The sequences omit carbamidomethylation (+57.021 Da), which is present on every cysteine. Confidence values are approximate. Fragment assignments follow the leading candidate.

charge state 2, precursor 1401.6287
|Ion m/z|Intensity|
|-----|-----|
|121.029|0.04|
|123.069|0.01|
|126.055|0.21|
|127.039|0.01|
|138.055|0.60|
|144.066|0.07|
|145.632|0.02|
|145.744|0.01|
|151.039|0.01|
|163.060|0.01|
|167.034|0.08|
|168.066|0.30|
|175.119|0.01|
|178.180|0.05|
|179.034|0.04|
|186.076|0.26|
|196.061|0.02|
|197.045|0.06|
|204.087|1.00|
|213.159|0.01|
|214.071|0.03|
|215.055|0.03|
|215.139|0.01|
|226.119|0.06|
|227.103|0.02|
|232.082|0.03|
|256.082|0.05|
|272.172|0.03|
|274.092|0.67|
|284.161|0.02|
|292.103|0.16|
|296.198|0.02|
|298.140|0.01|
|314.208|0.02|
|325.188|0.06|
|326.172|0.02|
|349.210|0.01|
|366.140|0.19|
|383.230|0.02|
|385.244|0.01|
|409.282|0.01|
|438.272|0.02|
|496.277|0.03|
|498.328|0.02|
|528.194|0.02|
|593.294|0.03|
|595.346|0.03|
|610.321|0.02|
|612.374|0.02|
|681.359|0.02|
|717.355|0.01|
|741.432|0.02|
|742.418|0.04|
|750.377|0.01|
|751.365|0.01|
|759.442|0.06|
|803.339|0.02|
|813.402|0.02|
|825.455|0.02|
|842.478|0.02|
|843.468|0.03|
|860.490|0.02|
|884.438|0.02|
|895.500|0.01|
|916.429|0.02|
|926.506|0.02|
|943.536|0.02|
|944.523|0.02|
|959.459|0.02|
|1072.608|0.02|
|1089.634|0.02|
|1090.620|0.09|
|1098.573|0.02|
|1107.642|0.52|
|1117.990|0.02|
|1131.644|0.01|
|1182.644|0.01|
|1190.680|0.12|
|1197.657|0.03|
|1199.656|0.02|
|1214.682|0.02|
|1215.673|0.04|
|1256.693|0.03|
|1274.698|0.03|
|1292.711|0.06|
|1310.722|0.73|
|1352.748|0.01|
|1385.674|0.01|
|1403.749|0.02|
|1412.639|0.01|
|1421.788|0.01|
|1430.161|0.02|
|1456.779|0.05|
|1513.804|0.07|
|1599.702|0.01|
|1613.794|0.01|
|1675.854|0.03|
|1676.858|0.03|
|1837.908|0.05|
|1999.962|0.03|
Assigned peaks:
ion	m/z
oxonium HexNAc fragment	138.055
oxonium HexNAc fragment	144.066
oxonium HexNAc-2H2O	168.066
oxonium HexNAc-H2O	186.076
oxonium HexNAc	204.087
b2	213.159
internal LT	215.139
oxonium NeuAc-H2O	274.092
oxonium NeuAc	292.103
b3-H2O	296.198
b3	314.208
y3	349.210
oxonium HexHexNAc	366.140
b4-H2O	409.282
y4	496.277
b5	498.328
oxonium Hex2HexNAc	528.194
y5-NH3	593.294
b6-NH3	595.346
y5	610.321
b6	612.374
y6	681.359
b7-H2O	741.432
b7-NH3	742.418
b7	759.442
b8-H2O	842.478
b8-NH3	843.468
b8	860.490
y8	895.500
b9-H2O	943.536
Y0	1107.642
Y1	1310.722
Y1+Fuc	1456.779
Y2	1513.804
Y3	1675.854
Y3 iso1	1676.858
Y4	1837.908
Y5	1999.962
Assignment: VLTLAN(+1694.60)FTTK, probability 0.90
Modified residues: an N-glycan of composition HexNAc3Hex4Fuc1NeuAc1 on N6
Formula: C116H192N16O62
Calculated monoisotopic mass: 2801.2363 Da
Bond coverage: 7 of 9
Source protein: Thy-1 membrane glycoprotein (Thy1, P01831)
Protein positions: 89-98
Taxon: Mus musculus
Measured neutral mass: 2801.243 Da

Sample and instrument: Recorded for this sample: organism: Mus musculus; material: brain; treatment: hexosaminidase. The peptides result from digestion with trypsin. Fragmentation by HCD; spectra measured on Orbitrap Fusion Lumos.